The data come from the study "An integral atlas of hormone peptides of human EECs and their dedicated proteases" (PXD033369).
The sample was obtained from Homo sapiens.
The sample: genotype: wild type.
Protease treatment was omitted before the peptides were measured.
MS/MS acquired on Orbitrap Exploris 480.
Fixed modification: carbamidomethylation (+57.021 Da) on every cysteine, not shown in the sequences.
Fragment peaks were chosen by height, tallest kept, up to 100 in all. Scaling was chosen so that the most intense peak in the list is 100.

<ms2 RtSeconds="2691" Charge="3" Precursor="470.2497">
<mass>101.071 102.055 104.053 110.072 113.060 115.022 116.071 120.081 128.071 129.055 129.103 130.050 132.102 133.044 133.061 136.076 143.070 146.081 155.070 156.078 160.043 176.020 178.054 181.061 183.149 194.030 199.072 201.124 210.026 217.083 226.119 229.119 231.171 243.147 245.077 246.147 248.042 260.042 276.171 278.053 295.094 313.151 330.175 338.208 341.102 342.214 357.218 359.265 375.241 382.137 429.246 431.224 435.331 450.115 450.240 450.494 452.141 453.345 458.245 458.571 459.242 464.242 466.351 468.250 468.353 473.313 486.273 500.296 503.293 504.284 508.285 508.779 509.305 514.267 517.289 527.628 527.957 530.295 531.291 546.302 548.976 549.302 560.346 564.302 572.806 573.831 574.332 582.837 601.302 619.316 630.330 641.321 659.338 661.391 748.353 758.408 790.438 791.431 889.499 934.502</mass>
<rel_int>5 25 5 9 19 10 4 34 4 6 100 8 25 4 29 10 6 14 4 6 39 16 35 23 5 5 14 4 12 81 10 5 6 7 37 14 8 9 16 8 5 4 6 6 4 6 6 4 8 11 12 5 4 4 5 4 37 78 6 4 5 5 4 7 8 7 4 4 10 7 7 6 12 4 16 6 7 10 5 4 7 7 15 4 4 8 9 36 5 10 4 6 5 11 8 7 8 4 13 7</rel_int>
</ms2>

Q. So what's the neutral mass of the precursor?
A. Multiplying (m/z − 1.00728) by 3 gives a neutral mass of 1407.727 Da.

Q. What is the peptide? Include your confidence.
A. DEFKVETSNKVL
Estimated confidence: 0.99

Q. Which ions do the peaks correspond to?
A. 102.055 E immonium, 120.081 F immonium, 132.102 y1+, 217.083 a2+, 231.171 y2+, 245.077 b2+, 342.214 int(NKV), 357.218 int(KVE), 359.265 y3+, 375.241 int(FKV), 429.246 int(SNKV), 431.224 int(TSNK), 464.242 parent-H2O+++, 473.313 y4+, 500.296 y9-H2O++, 504.284 int(EFKV), 509.305 y9++, 560.346 y5+, 573.831 y10-H2O++, 574.332 y10-NH3++, 582.837 y10++, 601.302 b5-H2O+, 619.316 b5+, 661.391 y6+, 748.353 b6+, 790.438 y7+, 889.499 y8+

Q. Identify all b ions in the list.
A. b2, b5 and b6.

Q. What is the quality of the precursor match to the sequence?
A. We calculate m/z 470.2488, so the error is +1.9 ppm.

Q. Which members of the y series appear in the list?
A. y1, y2, y3, y4, y5, y6, y7, y8, y9 and y10.